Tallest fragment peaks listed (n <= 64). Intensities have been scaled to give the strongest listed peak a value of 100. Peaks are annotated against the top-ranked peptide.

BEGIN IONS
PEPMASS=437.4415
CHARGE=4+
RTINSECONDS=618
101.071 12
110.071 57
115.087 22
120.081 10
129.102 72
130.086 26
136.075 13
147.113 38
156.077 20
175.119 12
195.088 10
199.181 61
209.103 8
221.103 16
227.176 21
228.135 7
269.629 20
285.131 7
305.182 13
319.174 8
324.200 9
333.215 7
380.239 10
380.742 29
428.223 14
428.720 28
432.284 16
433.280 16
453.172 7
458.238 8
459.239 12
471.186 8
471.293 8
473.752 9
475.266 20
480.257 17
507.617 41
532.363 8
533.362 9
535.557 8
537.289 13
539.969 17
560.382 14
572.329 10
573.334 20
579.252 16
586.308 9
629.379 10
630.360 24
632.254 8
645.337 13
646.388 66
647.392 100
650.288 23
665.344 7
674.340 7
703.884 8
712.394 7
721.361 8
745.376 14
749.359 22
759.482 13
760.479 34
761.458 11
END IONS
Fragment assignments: 156.077 y1 +H; 471.186 y4 +EGE; 632.254 y11++; 535.557 y14+++ +GHF; 453.172 y4-H2O; 115.087 a2; 101.071 Q immonium; 110.071 H immonium; 120.081 F immonium
Interpretation: AAGHFHADGQFHEGEH
Chance of being right: 90%
Modified residues: none
Elemental formula: C76H99N25O24
Monoisotopic mass: 1745.7295 Da
Error: +4.2 ppm
Bond coverage: 4 of 15
Observed mass: 1745.737 Da
Order not shown by the fragments: G3-F5, H6-H12, E13-E15

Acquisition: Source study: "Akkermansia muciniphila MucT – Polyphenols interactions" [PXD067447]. Species: Akkermansia muciniphila ATCC BAA-835. Conditions of this sample: strain: MucT (ATCC BAA-835); material: cells; medium: basal medium; treatment: vehicle control; time: 21 h. Peptides were generated by digestion with trypsin. Instrument and fragmentation method: Orbitrap Exploris 480, HCD.